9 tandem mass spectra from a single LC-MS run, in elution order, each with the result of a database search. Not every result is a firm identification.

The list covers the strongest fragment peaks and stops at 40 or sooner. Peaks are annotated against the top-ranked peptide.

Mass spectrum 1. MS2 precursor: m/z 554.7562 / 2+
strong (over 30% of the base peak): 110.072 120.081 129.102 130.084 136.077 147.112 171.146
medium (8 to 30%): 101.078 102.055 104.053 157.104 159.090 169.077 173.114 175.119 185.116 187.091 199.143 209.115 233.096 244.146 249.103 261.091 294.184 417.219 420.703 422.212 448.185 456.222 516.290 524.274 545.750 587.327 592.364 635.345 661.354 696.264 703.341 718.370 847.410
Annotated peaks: immonium E (102.06) | immonium M (104.05) | y1 (175.12) | a2 (233.10) | b2 (261.09) | y4 (417.22) | y5 (516.29) | y6 (587.33) | y7 (718.37) | y8 (847.41)
Rank 1: MEEMAVQGGR via the M+1 peak (0.90)
Mods: none | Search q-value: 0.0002 | Species: Gallus gallus

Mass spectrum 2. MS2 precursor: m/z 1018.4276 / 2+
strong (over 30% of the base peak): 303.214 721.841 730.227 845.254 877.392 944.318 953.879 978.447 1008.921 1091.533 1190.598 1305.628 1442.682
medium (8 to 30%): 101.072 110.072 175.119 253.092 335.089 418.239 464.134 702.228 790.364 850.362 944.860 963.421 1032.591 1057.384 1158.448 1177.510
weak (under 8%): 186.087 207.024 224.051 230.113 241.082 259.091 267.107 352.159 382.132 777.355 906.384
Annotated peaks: immonium Q (101.07) | immonium H (110.07) | internal GQ (186.09) | b2 (207.02) | internal EE-H2O (241.08) | internal HD (253.09) | internal EE (259.09) | internal EH (267.11) | y2 (303.21) | b3 (335.09) | internal HDV (352.16) | internal EHD (382.13) | y3 (418.24) | b4 (464.13) | a6 (702.23) | y12 2+ (721.84) | b6 (730.23) | y13-H2O 2+ (777.36) | y6 (790.36) | b7 (845.25) | y7 (877.39) | b8 (944.32) | b16 2+ (944.86) | y8 (978.45) | precursor-H2O 2+ (1008.92) | y9 (1091.53) | b10 (1158.45) | y10 (1190.60) | y11 (1305.63) | y12 (1442.68)
Rank 1: C[Methylthio]GQEEHDVLTSNEEDRK via the M+1 peak (0.99)
Mods: methylthio (MMTS) blocking on C1 | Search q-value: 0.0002 | Species: Gallus gallus

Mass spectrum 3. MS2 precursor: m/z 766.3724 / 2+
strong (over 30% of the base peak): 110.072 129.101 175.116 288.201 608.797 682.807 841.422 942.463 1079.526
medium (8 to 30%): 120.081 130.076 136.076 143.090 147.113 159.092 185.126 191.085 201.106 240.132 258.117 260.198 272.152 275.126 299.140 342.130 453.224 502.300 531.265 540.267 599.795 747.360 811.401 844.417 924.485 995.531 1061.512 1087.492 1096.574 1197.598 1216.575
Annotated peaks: immonium H (110.07) | y1 (175.12) | a2 (191.09) | y9-NH3 2+ (540.27) | y6 (811.40) | y7 (924.49) | b9-H2O (942.46) | y8 (995.53) | y9-NH3 (1079.53) | y9 (1096.57) | y10 (1197.60)
Rank 1: SMNTTALQLEHER via the M+2 peak (0.70)

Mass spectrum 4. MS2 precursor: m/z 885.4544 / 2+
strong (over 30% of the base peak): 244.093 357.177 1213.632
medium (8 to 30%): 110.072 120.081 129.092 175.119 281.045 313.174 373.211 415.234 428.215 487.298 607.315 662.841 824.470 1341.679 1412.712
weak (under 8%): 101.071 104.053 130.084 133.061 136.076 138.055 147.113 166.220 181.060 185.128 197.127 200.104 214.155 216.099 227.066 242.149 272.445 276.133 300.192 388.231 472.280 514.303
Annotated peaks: immonium Q (101.07) | immonium H (110.07) | immonium Y (136.08) | y1 (175.12) | internal LA (185.13) | internal AQ (200.10) | internal QL-CO (214.16) | a2 (216.10) | b2-NH3 (227.07) | internal QL (242.15) | b2 (244.09) | internal TVV (300.19) | b3 (357.18) | y3 (388.23) | b4 (428.22) | y4 (487.30) | y10 2+ (607.32) | y11-NH3 2+ (662.84) | y7 (824.47) | y10 (1213.63) | y11 (1341.68) | y12 (1412.71)
Rank 1: DQLAQPYEHTVVVNR via the M+1 peak (0.99)
Mods: none | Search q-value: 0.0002

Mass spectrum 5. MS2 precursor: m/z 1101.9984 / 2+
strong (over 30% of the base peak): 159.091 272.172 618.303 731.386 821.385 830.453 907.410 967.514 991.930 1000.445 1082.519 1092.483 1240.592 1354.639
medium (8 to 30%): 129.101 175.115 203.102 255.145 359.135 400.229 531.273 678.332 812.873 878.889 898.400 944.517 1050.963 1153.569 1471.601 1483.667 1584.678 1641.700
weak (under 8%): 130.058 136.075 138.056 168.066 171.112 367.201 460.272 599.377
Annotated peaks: immonium W (159.09) | y1 (175.12) | b2 (203.10) | y2-NH3 (255.15) | y2 (272.17) | internal WGD (359.14) | y3 (400.23) | y4 (531.27) | y5 (618.30) | y6 (731.39) | y15-NH3 2+ (812.87) | y15 2+ (821.39) | y7 (830.45) | y16 2+ (878.89) | y17-H2O 2+ (898.40) | y17 2+ (907.41) | y8 (967.51) | y18-NH3 2+ (991.93) | y18 2+ (1000.45) | y19 2+ (1050.96) | precursor-H2O 2+ (1092.48) | y10 (1153.57) | y11 (1240.59) | y12 (1354.64) | b14 (1471.60) | y13 (1483.67) | b15 (1584.68)
Rank 1: TTWGDGTENSADHVISMQPR via the M+1 peak (0.99)
Mods: none | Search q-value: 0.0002 | Species: Gallus gallus

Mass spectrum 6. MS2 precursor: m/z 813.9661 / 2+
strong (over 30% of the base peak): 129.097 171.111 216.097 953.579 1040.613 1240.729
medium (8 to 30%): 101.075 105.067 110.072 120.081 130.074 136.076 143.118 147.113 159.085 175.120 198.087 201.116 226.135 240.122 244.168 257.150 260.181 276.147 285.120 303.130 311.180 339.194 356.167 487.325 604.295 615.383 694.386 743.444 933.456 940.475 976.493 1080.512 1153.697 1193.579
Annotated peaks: a2 (143.12) | y1 (147.11) | b2 (171.11) | internal SQ-H2O (198.09) | internal SQ (216.10) | internal SQS-H2O (285.12) | internal SQS (303.13) | y4 (487.33) | y5 (615.38) | internal PLQQNL (694.39) | y6 (743.44) | y8 (953.58) | y9 (1040.61) | y10 (1153.70) | y11 (1240.73)
Rank 1: VASQSLSPLQQNLLK via the M+1 peak (0.99)
Mods: none | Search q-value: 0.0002 | Species: Gallus gallus

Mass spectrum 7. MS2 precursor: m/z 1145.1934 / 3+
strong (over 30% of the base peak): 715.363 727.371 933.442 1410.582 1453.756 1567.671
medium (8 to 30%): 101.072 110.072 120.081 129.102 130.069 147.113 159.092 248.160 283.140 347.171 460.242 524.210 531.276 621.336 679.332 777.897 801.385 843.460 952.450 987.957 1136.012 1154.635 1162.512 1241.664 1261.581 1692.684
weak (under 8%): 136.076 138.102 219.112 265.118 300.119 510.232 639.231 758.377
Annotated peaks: immonium Q (101.07) | immonium H (110.07) | immonium F (120.08) | y1-H2O (129.10) | immonium Y (136.08) | y1 (147.11) | immonium W (159.09) | b2 (219.11) | internal PDS (300.12) | b3 (347.17) | b4 (510.23) | y5 (531.28) | y12 2+ (621.34) | y7 (715.36) | y14 2+ (727.37) | y15 2+ (777.90) | y8 (843.46) | y11 (1154.64) | b10 (1162.51) | y12 (1241.66) | b11 (1261.58) | b12 (1410.58) | y14 (1453.76)
Rank 1: AFQYVETHGEVC[Methylthio]PAN[Deamidated]WTPDSPTIKPSPEASK (0.75); else AFQYVETHGEVC[Methylthio]PANWTPDSPTIKPSPEASK via the M+1 peak (0.10)
The extra dalton could be deamidation or an isotope peak.
Species: Gallus gallus

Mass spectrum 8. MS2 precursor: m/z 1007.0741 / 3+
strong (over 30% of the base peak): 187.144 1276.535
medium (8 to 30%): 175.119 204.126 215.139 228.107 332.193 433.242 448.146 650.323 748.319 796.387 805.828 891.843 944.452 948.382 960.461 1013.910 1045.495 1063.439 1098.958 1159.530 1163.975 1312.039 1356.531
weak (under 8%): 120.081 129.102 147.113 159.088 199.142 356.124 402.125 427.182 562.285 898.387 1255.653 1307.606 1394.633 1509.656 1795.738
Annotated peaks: y1 (175.12) | internal APEE (427.18) | y14 2+ (748.32) | y15 2+ (805.83) | y17 2+ (891.84) | y18 2+ (948.38) | y10 (960.46) | y19 2+ (1013.91) | y20 2+ (1063.44) | y21 2+ (1098.96) | y24 2+ (1276.54) | y25 2+ (1312.04) | b27 2+ (1356.53)
Rank 1: GTSC[Methylthio]APEEAVMIGDDC[Methylthio]RDDVGGAQNAGMR via the M+2 peak (0.90)
Mods: methylthio (MMTS) blocking on C4 and methylthio (MMTS) blocking on C16 | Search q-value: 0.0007 | Species: Gallus gallus

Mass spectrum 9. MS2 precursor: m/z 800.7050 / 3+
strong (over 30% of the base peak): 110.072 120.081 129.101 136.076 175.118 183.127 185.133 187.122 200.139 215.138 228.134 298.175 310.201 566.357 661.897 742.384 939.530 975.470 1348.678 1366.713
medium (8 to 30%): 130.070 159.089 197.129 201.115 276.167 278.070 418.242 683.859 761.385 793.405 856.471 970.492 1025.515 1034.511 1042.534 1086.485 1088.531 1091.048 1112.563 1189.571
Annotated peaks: immonium Y (136.08) | immonium W (159.09) | y1 (175.12) | a2 (200.14) | b2 (228.13) | y4 (418.24) | y7 (761.39) | y9 (975.47) | y19 2+ (1086.49) | y12 (1348.68)
Rank 1: NIC[Methylthio]WGTDSKPLYDVVEDGSVR via the M+1 peak (0.85)
Mods: methylthio (MMTS) blocking on C3 | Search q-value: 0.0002

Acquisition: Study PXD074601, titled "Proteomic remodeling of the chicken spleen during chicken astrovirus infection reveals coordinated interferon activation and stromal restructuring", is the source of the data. The sample analysed here came from Gallus gallus. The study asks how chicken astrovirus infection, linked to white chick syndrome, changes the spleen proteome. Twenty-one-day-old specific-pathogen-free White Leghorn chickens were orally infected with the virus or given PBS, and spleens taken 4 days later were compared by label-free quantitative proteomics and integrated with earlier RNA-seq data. Sample conditions: strain: specific-pathogen-free White Leghorn; material: spleen; time: 4 days post-infection. Proteins were proteolysed with trypsin. Instrument of acquisition: Q Exactive.